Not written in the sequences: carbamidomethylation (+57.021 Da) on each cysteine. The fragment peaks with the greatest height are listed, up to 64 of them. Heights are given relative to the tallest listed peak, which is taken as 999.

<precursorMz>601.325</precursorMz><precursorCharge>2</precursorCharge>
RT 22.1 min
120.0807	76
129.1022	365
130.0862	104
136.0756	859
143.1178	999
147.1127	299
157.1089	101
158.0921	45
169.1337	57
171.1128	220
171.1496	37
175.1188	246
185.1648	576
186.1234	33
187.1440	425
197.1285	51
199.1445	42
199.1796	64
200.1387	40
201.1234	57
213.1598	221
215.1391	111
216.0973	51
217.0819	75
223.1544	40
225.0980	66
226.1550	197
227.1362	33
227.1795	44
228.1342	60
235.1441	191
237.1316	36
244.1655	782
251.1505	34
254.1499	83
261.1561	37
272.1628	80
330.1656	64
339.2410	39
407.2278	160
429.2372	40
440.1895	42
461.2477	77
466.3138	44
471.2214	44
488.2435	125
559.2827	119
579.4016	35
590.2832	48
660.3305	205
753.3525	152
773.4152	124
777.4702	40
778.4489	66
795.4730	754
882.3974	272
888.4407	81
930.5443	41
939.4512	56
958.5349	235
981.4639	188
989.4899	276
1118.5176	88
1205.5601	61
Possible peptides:
  VITDLTAPSER (99%)
Elemental formula: C51H88N14O19; Monoisotopic mass: 1200.6350 Da; Share of listed intensity explained: 22%; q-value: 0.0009; Protein match: Organic cation transporter-like protein 2 (SLC22A18, A0A8V0ZQW0); Organism: Gallus gallus; Residues whose order the peaks leave open: V1-I2, P8-E10
Peaks accounted for:
120.0807	76 none
129.1022	365 none
130.0862	104 none
136.0756	859 none
143.1178	999 none
147.1127	299 none
157.1089	101 y1-H2O
158.0921	45 y1-NH3
169.1337	57 none
171.1128	220 none
171.1496	37 none
175.1188	246 y1
185.1648	576 a2
186.1234	33 none
187.1440	425 none
197.1285	51 none
199.1445	42 none
199.1796	64 none
200.1387	40 none
201.1234	57 none
213.1598	221 b2
215.1391	111 none
216.0973	51 none
217.0819	75 none
223.1544	40 none
225.0980	66 none
226.1550	197 none
227.1362	33 none
227.1795	44 none
228.1342	60 none
235.1441	191 none
237.1316	36 none
244.1655	782 none
251.1505	34 none
254.1499	83 none
261.1561	37 none
272.1628	80 none
330.1656	64 ITD internal
339.2410	39 none
407.2278	160 none
429.2372	40 b4
440.1895	42 none
461.2477	77 none
466.3138	44 none
471.2214	44 y4-NH3
488.2435	125 y4
559.2827	119 y5
579.4016	35 none
590.2832	48 none
660.3305	205 y6
753.3525	152 none
773.4152	124 y7
777.4702	40 none
778.4489	66 none
795.4730	754 none
882.3974	272 none
888.4407	81 y8
930.5443	41 none
939.4512	56 none
958.5349	235 none
981.4639	188 none
989.4899	276 y9
1118.5176	88 none
1205.5601	61 none
Probably mixed in: GITINTSHVEYETANR (3+), giving b2 171.1128, b3 272.1628, y4 461.2477, y6 753.3525, y7 882.3974, y8 981.4639, y9 1118.5176, y10 1205.5601

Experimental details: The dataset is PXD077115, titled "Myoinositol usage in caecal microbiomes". The biological material was derived from Gallus gallus. Conditions of this sample: material: enrichment culture cell pellet from caecal digesta; treatment: 13C-labelled myo-inositol, 1 mM; dose: 1 mM; time: 8 hour incubation; medium: anaerobic minimal medium, 39 °C. Protease: trypsin. The measurements used Q Exactive HF as the mass spectrometer and HCD for fragmentation.